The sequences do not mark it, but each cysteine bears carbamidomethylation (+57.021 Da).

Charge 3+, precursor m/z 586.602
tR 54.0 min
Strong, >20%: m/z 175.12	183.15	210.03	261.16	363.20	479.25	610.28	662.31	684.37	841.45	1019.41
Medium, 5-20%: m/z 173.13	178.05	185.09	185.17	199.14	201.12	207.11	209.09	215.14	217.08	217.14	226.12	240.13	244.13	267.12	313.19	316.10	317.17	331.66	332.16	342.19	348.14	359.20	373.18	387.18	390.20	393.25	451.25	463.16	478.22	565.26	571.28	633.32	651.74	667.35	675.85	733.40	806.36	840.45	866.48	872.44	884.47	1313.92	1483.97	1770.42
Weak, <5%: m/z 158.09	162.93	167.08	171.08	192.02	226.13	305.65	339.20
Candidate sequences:
* RQGHMYMDMSFINK, probability 99%
Modifications: none; Chemical formula: C75H116N22O21S3; Theoretical neutral mass: 1756.7848 Da; Explained intensity: 29%
Labelled peaks: 240.13 b4^2, 244.13 y2-17, 261.16 y2, 305.65 b5^2, 342.19 b3, 387.18 b6^2, 451.25 a4, 479.25 b4, 610.28 b5, 806.36 b13^2, 1019.41 b8
Another precursor seems to contribute: IGRIEDVTPIPSDSTR/3 at m/z 585.98, with 175.12 y1, 363.20 y3, 478.22 y4, 565.26 y5, 662.31 y6, 684.37 b6, 872.44 y8

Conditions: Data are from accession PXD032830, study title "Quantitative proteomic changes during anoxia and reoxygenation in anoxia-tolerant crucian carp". Recorded for this sample: organism: Carassius carassius. Digestion protease: trypsin. Acquisition instrument: Q Exactive.